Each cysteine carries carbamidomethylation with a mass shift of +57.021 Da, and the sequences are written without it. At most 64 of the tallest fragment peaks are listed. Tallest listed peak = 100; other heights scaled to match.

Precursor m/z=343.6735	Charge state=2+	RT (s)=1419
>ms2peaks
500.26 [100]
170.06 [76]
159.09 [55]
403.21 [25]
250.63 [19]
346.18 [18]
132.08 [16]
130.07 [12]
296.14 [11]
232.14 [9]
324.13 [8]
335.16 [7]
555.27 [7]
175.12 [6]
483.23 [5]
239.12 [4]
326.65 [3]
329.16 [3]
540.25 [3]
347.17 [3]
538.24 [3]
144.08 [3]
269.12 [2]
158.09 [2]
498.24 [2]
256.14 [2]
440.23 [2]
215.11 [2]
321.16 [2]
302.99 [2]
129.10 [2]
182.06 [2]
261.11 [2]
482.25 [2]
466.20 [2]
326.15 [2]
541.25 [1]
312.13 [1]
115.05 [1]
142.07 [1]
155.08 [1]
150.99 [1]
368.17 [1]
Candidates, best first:
1. WPGNGR | confident
Molecular formula: C30H43N11O8; Measured neutral mass: 685.332 Da; Order not shown by the fragments: none
Explained peaks:
mz,ion
155.08,internal PG
158.09,y1-NH3
159.09,immonium W
175.12,y1
215.11,y2-NH3
232.14,y2
250.63,y5(2+)
256.14,a2
269.12,internal PGN
326.15,internal PGNG
329.16,y3-NH3
335.16,precursor-NH3(2+)
346.18,y3
403.21,y4
483.23,y5-NH3
500.26,y5

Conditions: Sample: Homo sapiens. Enzymatic digestion was performed using trypsin. Fragmentation type: HCD.